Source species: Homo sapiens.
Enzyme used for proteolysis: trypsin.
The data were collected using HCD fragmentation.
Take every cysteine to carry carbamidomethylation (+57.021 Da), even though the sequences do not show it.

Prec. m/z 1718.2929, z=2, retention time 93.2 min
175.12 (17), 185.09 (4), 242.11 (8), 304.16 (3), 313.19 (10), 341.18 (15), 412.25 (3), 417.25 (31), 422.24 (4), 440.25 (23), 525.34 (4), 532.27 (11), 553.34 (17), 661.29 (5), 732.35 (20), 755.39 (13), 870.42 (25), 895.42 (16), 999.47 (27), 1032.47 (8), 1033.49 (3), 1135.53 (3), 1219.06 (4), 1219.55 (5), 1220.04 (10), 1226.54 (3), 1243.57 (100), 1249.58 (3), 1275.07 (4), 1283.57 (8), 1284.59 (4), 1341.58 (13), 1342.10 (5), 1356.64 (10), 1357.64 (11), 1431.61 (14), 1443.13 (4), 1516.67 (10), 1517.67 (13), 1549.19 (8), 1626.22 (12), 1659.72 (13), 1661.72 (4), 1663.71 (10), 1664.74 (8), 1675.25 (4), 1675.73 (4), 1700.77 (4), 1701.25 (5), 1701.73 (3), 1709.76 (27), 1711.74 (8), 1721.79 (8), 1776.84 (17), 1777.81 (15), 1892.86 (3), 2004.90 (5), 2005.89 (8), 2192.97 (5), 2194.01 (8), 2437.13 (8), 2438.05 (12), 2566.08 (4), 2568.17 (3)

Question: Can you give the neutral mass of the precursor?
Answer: A neutral mass of 3434.571 Da follows from (m/z − 1.00728) × 2.

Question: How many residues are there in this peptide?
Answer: 30 residues.

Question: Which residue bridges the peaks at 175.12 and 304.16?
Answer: Here the gap is 129.04, a match for glutamate (E) with its residue mass of 129.04.

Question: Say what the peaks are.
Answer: 175.12 is y1 +R | 304.16 is y2 +E | 417.25 is y3 +L | 532.27 is y4 +D | 732.35 is y6 +AE | 895.42 is y7 +Y | 1032.47 is y8 +H | 1243.57 is y10 +PN | 1356.64 is y11 +I | 1516.67 is y12 +C | 1776.84 is y14 +LF | 2437.13 is y20 | 1219.06 is y20(2+) | 1283.57 is y21(2+) +E | 1626.22 is y28(2+) | 185.09 is b2 +SP | 242.11 is b3 +G | 341.18 is b4 +V | 440.25 is b5 +V | 553.34 is b6 +I | 755.39 is b8 +SD | 870.42 is b9 +D | 999.47 is b10 +E | 1431.61 is b14 | 1659.72 is b16 +LD | 2192.97 is b20 | 1226.54 is y10-NH3 | 1275.07 is y21-NH3(2+) | 422.24 is b5-H2O | 1135.53 is b12-H2O | 313.19 is a4 | 412.25 is a5 | 525.34 is a6 | 1709.76 is precursor-NH3(2+) | 1357.64 is y11+i | 1517.67 is y12+i

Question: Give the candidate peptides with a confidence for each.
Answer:
#1 SPGVVISDDEPGYDLDLFCIPNHYAEDLER - secure, 99%

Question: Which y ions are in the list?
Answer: y1, y2, y3, y4, y6, y7, y8, y10, y11, y12, y14, y20, y21 and y28.